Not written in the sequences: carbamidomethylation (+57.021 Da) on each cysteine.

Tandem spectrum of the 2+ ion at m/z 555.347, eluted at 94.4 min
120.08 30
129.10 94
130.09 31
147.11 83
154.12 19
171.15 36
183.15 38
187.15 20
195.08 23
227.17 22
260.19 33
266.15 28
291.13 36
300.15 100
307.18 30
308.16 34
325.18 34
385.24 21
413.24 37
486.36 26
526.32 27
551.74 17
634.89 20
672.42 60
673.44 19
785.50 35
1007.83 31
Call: NPLIADLLLK
Probability: 0.99
Chemical formula: C52H92N12O14
Calculated mass: 1108.6856 Da
Bond coverage: 5 of 9
Protein match: Lipid II isoglutaminyl synthase (glutamine-hydrolyzing) subunit GatD (gatD, Q9FCA0)
Protein's organism: Streptomyces coelicolor
Peak annotations: {"y1": 147.11, "y2": 260.19, "y4": 486.36, "y6": 672.42, "y7": 785.50, "b3": 325.18, "y1-H2O": 129.10, "y1-NH3": 130.09, "b2-NH3": 195.08, "b3-H2O": 307.18, "b3-NH3": 308.16, "internal IAD": 300.15, "internal LIAD": 413.24}

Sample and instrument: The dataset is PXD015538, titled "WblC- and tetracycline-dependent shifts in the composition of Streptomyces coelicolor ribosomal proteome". Sample source (organism): Streptomyces coelicolor A3(2). YEME cultures treated with 0.25 µg/ml tetracycline for 2 h; 70S ribosomes purified by sucrose gradient, urea denatured, reduced, alkylated, trypsin digested, C18 cleaned; nanoLC C18 100 min gradient, Q Exactive HCD, label-free quantification in MaxQuant. Proteolysis was carried out with trypsin. Note that the data were acquired on Q Exactive with HCD fragmentation.